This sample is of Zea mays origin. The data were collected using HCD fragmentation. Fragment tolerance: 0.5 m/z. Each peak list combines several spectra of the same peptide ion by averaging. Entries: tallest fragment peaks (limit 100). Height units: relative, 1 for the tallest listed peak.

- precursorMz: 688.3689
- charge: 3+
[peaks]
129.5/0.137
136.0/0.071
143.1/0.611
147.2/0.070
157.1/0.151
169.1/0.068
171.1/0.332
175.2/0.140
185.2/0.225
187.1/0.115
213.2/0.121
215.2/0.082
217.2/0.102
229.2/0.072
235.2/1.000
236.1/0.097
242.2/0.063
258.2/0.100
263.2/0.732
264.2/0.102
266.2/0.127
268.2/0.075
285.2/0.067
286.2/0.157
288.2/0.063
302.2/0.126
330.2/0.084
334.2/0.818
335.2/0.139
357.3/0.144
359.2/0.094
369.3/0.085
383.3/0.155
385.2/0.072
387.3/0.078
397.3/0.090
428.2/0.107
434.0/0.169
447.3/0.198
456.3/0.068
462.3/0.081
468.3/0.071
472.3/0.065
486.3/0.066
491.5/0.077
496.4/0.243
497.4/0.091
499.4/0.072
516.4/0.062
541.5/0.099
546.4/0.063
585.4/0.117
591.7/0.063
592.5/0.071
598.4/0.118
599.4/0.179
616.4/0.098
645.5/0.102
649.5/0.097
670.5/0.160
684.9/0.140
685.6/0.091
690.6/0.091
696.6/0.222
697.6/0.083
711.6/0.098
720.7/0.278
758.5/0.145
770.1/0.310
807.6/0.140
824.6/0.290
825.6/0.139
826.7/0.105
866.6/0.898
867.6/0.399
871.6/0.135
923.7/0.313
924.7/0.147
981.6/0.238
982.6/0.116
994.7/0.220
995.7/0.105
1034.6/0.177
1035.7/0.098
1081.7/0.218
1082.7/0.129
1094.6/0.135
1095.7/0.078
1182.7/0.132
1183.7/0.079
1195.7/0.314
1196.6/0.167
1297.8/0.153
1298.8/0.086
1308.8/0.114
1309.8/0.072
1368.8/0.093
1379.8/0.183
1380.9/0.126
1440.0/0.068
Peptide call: AVEGDLVAITLDPVAHWTR
Confidence: high, 99%
Intensity explained: 33%
Bond coverage: 15 of 18
Interpreted peaks: 143.1 (a2), 157.1 (y1-H2O), 171.1 (b2), 175.2 (y1), 357.3 (b4), 385.2 (y6²⁺), 434.0 (y7²⁺), 462.3 (y3), 472.3 (b5), 491.5 (y8²⁺), 585.4 (b6), 598.4 (y10²⁺), 599.4 (y4), 670.5 (y5), 690.6 (y12²⁺), 866.6 (y7), 867.6 (y7 13C), 981.6 (y8), 982.6 (y8 13C), 1094.6 (y9), 1095.7 (y9 13C), 1195.7 (y10), 1196.6 (y10 13C), 1308.8 (y11), 1309.8 (y11 13C), 1379.8 (y12), 1380.9 (y12 13C)